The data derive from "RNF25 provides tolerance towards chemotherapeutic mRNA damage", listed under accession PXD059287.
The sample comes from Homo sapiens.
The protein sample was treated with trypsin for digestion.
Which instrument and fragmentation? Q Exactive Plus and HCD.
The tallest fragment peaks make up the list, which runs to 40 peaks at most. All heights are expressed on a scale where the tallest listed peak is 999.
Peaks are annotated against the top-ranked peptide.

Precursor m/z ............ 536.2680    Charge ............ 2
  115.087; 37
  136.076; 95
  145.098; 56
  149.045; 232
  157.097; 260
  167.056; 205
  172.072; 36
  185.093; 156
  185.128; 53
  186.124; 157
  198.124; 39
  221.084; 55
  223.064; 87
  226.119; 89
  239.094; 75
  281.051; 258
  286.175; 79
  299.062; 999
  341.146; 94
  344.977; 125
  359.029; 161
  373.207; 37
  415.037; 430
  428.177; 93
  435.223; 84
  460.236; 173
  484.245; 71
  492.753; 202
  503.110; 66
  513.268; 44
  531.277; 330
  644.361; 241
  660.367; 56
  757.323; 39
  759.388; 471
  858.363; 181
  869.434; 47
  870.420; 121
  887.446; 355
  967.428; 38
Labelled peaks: y1 +R(+10) (185.13); y3 +TS (373.21); y4 +S (460.24); y5 +A (531.28); y6 +L (644.36); y7 +D (759.39); y8 +Q (887.45); y9++ +P (492.75); b2 +SP (185.09); b4 +QD (428.18); y5-H2O (513.27); y8-H2O (869.43); y8-NH3 (870.42); y8-H2O++ (435.22); y9-NH3++ (484.25); a2 (157.10); PQ-CO internal (198.12); PQ internal (226.12); PQD internal (341.15)
Top hit: SPQDLASTSR(+10), confident, 99%
Modified residues: a heavy SILAC label on R10
Elemental formula: C36[13C]6H72N10[15N]4O18
Share of listed intensity explained: 46%
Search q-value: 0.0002
Protein: Chromobox protein homolog 8 (CBX8, Q9HC52)
Species: Homo sapiens
Precursor neutral mass: 1070.521 Da
Order not fixed by the main ion series: T8-S9